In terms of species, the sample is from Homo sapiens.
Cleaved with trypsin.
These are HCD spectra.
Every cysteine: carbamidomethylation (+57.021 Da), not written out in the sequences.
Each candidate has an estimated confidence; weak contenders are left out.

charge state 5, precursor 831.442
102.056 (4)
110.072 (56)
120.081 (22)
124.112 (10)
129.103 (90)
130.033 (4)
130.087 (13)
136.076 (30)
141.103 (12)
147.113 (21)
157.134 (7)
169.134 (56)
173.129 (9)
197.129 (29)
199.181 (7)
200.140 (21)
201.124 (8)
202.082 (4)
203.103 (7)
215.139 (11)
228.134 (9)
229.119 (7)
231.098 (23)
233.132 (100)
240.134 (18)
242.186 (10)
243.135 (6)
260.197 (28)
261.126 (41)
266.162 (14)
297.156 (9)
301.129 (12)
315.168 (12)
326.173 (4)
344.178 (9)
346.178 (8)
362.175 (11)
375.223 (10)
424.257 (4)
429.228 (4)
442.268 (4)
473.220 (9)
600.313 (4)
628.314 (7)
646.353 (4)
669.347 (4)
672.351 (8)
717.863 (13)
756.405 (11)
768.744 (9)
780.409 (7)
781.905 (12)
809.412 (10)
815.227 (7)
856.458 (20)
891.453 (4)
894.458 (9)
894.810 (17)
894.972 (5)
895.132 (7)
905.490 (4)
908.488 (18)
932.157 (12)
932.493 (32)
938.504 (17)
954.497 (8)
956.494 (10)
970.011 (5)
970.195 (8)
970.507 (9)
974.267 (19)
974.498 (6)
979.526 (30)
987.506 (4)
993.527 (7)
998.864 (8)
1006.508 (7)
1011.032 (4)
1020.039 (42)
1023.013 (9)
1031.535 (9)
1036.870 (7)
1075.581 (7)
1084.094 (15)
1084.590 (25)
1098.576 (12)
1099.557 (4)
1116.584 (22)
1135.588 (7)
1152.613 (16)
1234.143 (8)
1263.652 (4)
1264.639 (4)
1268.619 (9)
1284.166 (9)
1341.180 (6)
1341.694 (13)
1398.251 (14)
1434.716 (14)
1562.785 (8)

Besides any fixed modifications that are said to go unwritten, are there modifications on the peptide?
Yes, oxidation on M1.

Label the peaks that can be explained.
233.132 a2, 129.103 y1-H2O, 110.072 Imm-H, 1020.039 y17++, 261.126 b2, 932.493 b8, 979.526 y8, 136.076 Imm-Y, 197.129 b2-CH4SO, 260.197 y2, 1084.590 y18++ isotope, 231.098 internal-TE, 1116.584 y9, 120.081 Imm-F, 147.113 y1, 200.140 internal-KA, 908.488 y7, 938.504 y16++, 1152.613 y19++, 1084.094 y18++, 266.162 internal-HK, 1434.716 y12, 717.863 y12++, 130.087 y1-NH3, 1341.694 b12-H2O, 315.168 y5-NH3++, 932.157 y23+++, 781.905 y13++, 301.129 internal-YH, 1098.576 y9-H2O, 362.175 b3, 215.139 internal-LT, 242.186 y2-H2O, 809.412 y6, 375.223 y3, 473.220 y4-NH3, 173.129 internal-SI-CO, 768.744 y19+++, 894.458 y22+++, 344.178 internal-LTE, 228.134 internal-LN, 1234.143 y20++, 1562.785 y13, 201.124 internal-SI, 998.864 y25+++, 1036.870 y26+++, 203.103 internal-TE-CO, 1075.581 y18-NH3++, 229.119 internal-ID, 243.135 internal-EL, 1341.180 y22++, 646.353 y5, 1099.557 y9-NH3, 429.228 internal-YHK, 669.347 b6-CH4SO, 891.453 y7-NH3, 102.056 Imm-E, 442.268 internal-LEKA, 1011.032 y17-H2O++, 202.082 internal-NS, 1263.652 y10, 326.173 internal-LTE-H2O

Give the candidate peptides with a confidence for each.
M(ox)LTELEKALNSIIDVYHKYSLIKGNFHAVYRDDLK - 0.99

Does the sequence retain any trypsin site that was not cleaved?
The peptide has 4, after K7, K18, K23 and R31.

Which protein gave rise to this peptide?
Protein S100-A8 (S100A8, P05109), residues 1 to 35.